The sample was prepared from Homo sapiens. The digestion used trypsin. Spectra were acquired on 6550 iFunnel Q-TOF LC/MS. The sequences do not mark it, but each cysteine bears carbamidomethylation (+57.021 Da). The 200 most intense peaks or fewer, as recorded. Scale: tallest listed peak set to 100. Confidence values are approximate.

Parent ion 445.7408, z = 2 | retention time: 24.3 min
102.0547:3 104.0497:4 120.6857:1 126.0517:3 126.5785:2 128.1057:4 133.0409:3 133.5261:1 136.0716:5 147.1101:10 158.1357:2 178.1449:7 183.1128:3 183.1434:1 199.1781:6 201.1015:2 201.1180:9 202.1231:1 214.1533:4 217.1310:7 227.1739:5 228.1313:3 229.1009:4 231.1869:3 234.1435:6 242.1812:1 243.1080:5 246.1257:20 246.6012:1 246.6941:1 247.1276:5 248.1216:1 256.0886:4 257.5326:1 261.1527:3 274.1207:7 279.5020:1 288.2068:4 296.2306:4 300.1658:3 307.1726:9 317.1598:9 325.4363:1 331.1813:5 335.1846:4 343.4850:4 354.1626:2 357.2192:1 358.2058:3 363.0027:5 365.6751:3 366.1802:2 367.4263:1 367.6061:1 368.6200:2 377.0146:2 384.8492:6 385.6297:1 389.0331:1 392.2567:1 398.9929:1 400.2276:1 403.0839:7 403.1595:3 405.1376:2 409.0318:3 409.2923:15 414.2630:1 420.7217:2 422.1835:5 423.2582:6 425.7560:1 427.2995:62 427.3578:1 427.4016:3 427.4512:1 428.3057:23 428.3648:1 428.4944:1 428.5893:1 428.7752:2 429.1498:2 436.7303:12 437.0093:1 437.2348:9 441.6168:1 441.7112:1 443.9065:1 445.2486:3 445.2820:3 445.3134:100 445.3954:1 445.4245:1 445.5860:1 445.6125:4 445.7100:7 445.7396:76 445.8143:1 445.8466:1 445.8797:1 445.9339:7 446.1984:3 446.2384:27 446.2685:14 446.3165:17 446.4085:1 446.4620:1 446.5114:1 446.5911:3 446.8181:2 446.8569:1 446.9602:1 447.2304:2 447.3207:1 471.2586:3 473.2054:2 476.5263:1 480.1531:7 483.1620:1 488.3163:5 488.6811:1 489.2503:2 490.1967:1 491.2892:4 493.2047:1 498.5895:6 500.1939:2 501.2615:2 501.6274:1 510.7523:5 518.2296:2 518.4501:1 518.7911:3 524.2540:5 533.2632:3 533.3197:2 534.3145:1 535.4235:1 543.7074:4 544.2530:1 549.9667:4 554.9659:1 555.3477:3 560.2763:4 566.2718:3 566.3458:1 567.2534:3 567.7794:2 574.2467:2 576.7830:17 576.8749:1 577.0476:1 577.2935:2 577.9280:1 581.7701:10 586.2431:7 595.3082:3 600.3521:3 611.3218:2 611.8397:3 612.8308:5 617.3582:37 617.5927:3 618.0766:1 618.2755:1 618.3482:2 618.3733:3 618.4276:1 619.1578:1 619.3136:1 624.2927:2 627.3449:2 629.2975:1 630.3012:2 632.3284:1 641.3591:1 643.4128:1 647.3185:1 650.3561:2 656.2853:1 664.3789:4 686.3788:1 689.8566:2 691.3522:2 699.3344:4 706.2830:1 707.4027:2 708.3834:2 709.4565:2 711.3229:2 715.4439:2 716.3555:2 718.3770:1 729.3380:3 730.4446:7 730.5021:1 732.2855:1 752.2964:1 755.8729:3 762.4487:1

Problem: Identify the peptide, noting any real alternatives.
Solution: CIESLLR
Chance of being right: 95%

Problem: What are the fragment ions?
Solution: 102.0547 is immonium E, 133.0409 is a1, 246.1257 is a2, 247.1276 is a2+i, 274.1207 is b2, 288.2068 is y2, 403.1595 is b3, 436.7303 is parent-H2O^2, 437.2348 is parent-H2O^2+i, 445.7396 is parent^2, 488.3163 is y4, 490.1967 is b4, 617.3582 is y5, 716.3555 is b6, 730.4446 is y6

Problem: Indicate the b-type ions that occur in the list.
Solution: b2, b3, b4 and b6.

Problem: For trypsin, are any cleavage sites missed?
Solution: Missed sites: 0.